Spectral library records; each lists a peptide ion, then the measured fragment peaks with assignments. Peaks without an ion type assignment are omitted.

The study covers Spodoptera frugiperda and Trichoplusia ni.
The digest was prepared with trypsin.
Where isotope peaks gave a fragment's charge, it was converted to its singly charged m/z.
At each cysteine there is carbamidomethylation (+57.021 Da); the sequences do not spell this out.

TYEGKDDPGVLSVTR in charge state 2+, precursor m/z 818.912
  136.076 | 0.056 immonium Y
  175.119 | 0.083 y1
  186.124 | 0.101 int(GK)
  237.123 | 0.438 a2
  247.107 | 0.011 b2-H2O
  254.149 | 0.018 int(PGV)
  259.139 | 0.016 y2-NH3
  265.118 | 0.189 b2
  276.166 | 0.031 y2
  293.113 | 0.023 int(YE)
  297.156 | 0.032 int(EGK-H2O)
  301.151 | 0.022 int(GKD)
  315.166 | 0.028 int(EGK)
  350.134 | 0.011 int(YEG)
  359.156 | 0.025 int(KDD)
  367.233 | 0.014 int(PGVL)
  375.232 | 0.024 y3
  376.151 | 0.018 b3-H2O
  394.163 | 0.032 b3
  416.178 | 0.071 int(GKDD)
  430.194 | 0.017 int(EGKD)
  451.185 | 0.012 b4
  462.267 | 0.074 y4
  575.352 | 0.095 y5
  674.421 | 0.013 y6
  676.293 | 0.022 b6-H2O
  694.304 | 0.026 b6
  731.442 | 0.048 y7
  791.318 | 0.012 b7-H2O
  809.330 | 0.058 b7
  809.905 | 0.011 parent-H2O++
  811.473 | 0.030 y8-NH3
  828.493 | 1.000 y8
  943.521 | 0.116 y9
  1058.548 | 0.193 y10
  1186.643 | 0.058 y11
  1243.664 | 0.180 y12
  1354.696 | 0.074 y13-H2O
  1372.705 | 0.112 y13
Assignment confidence: high, 99%

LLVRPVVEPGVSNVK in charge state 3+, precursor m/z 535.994
  129.102 | 0.264 y1-H2O
  130.086 | 0.137 y1-NH3
  147.113 | 0.219 y1
  155.081 | 0.143 int(PG)
  157.097 | 0.062 int(GV)
  169.133 | 0.100 int(PV-CO)
  197.128 | 0.132 int(PV)
  199.180 | 0.439 a2
  202.082 | 0.103 int(SN)
  227.175 | 0.156 b2
  246.181 | 0.076 y2
  254.148 | 0.096 int(PGV)
  256.177 | 0.044 int(VR)
  301.150 | 0.061 int(VSN)
  360.224 | 0.085 y3
  430.230 | 0.041 y4-NH3
  447.256 | 0.264 y4
  452.297 | 0.049 int(VRPV)
  455.224 | 0.093 int(PGVSN)
  482.345 | 0.129 b4
  546.324 | 0.077 y5
  554.292 | 0.120 int(PGVSNV)
  579.398 | 0.069 b5
  603.346 | 0.364 y6
  650.471 | 0.273 a6
  678.466 | 0.383 b6
  700.398 | 1.000 y7
  749.539 | 0.329 a7
  777.535 | 0.357 b7
  811.426 | 0.051 y8-H2O
  878.581 | 0.286 a8
  906.575 | 0.318 b8
  1379.800 | 0.101 y13
Assignment confidence: high, 99%

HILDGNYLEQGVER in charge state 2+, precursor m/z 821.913
  110.072 | 0.637 immonium H
  112.087 | 0.011 immonium R-NH3
  129.102 | 0.044 int(GV-CO)
  136.076 | 0.129 immonium Y
  157.097 | 0.012 int(GV)
  158.092 | 0.019 y1-NH3
  175.119 | 0.158 y1
  199.180 | 0.025 int(IL-CO)
  223.155 | 1.000 a2
  227.176 | 0.014 int(IL)
  251.150 | 0.530 b2
  258.108 | 0.011 int(EQ)
  304.162 | 0.019 y2
  346.224 | 0.231 b3-H2O
  364.234 | 0.057 b3
  460.251 | 0.039 y4
  479.261 | 0.053 b4
  571.289 | 0.020 y5-NH3
  588.310 | 0.094 y5
  650.325 | 0.013 b6
  717.351 | 0.049 y6
  830.438 | 0.055 y7
  993.501 | 0.050 y8
  1107.536 | 0.029 y9
  1147.534 | 0.020 y10-NH3
  1164.564 | 0.381 y10
  1262.560 | 0.014 y11-NH3
  1279.591 | 0.231 y11
  1374.676 | 0.013 y12-H2O
  1375.651 | 0.040 y12-NH3
  1392.675 | 0.735 y12
  1505.760 | 0.143 y13
Assignment confidence: high, 99%

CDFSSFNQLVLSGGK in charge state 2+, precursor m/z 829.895
  120.081 | 0.444 immonium F
  129.102 | 0.164 y1-H2O
  130.086 | 0.079 y1-NH3
  133.043 | 0.276 a1
  147.113 | 0.135 y1
  185.165 | 0.031 int(LV-CO)
  186.123 | 0.046 y2-H2O
  201.123 | 0.045 int(LS)
  204.134 | 0.125 y2
  207.113 | 0.083 int(FS-CO)
  213.160 | 0.043 int(LV)
  217.097 | 0.038 int(FS-H2O)
  235.107 | 0.130 int(FS)
  242.150 | 0.035 int(QL)
  243.109 | 0.114 int(NQ)
  248.070 | 0.122 a2
  258.055 | 0.065 b2-H2O
  261.156 | 0.329 y3
  276.064 | 1.000 b2
  330.178 | 0.035 y4-H2O
  348.188 | 0.605 y4
  356.193 | 0.105 int(NQL)
  390.174 | 0.044 int(FNQ)
  395.137 | 0.077 a3
  423.133 | 0.406 b3
  443.264 | 0.051 y5-H2O
  455.262 | 0.060 int(NQLV)
  461.272 | 0.548 y5
  477.208 | 0.036 int(SFNQ)
  492.150 | 0.064 b4-H2O
  503.260 | 0.040 int(FNQL)
  510.164 | 0.031 b4
  560.340 | 0.274 y6
  673.425 | 0.158 y7
  784.459 | 0.057 y8-NH3
  801.487 | 0.059 y8
  915.525 | 0.147 y9
  1062.595 | 0.108 y10
  1149.627 | 0.143 y11
  1219.639 | 0.035 y12-NH3
  1236.658 | 0.140 y12
  1383.726 | 0.035 y13
Assignment confidence: high, 99%

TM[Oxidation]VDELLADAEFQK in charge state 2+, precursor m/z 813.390
  120.081 | 0.109 immonium F
  129.102 | 0.197 y1-H2O
  130.087 | 0.087 y1-NH3
  147.113 | 0.187 y1
  185.092 | 0.203 b2-CH4SO
  231.079 | 0.084 b2-H2O
  245.077 | 0.132 int(DE)
  249.090 | 1.000 b2
  257.161 | 0.086 y2-H2O
  258.145 | 0.182 y2-NH3
  275.171 | 0.120 y2
  276.132 | 0.091 int(FQ)
  348.158 | 0.239 b3
  358.161 | 0.097 int(DEL)
  422.240 | 0.338 y3
  463.186 | 0.158 b4
  551.283 | 0.135 y4
  574.224 | 0.095 b5-H2O
  592.230 | 0.095 b5
  622.318 | 0.379 y5
  737.347 | 0.267 y6
  808.383 | 0.518 y7
  921.466 | 0.449 y8
  1034.552 | 0.222 y9
  1163.595 | 0.154 y10
  1278.622 | 0.319 y11
  1377.691 | 0.366 y12
Assignment confidence: high, 99%

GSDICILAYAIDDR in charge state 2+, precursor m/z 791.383
  127.050 | 0.086 b2-H2O
  133.043 | 0.105 immonium C(cam)
  136.076 | 0.126 immonium Y
  145.061 | 0.043 b2
  158.092 | 0.060 y1-NH3
  175.119 | 0.689 y1
  185.129 | 0.054 int(LA)
  201.123 | 0.202 int(DI-CO)
  229.119 | 0.057 int(DI)
  235.108 | 0.070 int(AY)
  242.077 | 0.403 b3-H2O
  246.127 | 0.252 int(IC-CO)
  260.088 | 0.420 b3
  274.122 | 0.315 int(IC)
  290.146 | 0.871 y2
  306.144 | 0.055 int(AYA)
  345.178 | 0.233 a4
  355.162 | 0.050 b4-H2O
  373.172 | 0.184 b4
  387.207 | 0.125 int(ICI)
  388.147 | 0.052 y3-NH3
  389.149 | 0.082 int(DIC)
  405.173 | 0.138 y3
  419.231 | 0.054 int(LAYA)
  458.247 | 0.047 int(CILA)
  505.206 | 0.075 a5
  515.192 | 0.058 b5-H2O
  518.260 | 0.099 y4
  533.202 | 0.135 b5
  589.294 | 0.251 y5
  646.286 | 0.051 b6
  752.357 | 0.485 y6
  823.394 | 0.764 y7
  936.479 | 1.000 y8
  1049.563 | 0.468 y9
  1209.593 | 0.662 y10
Assignment confidence: high, 99%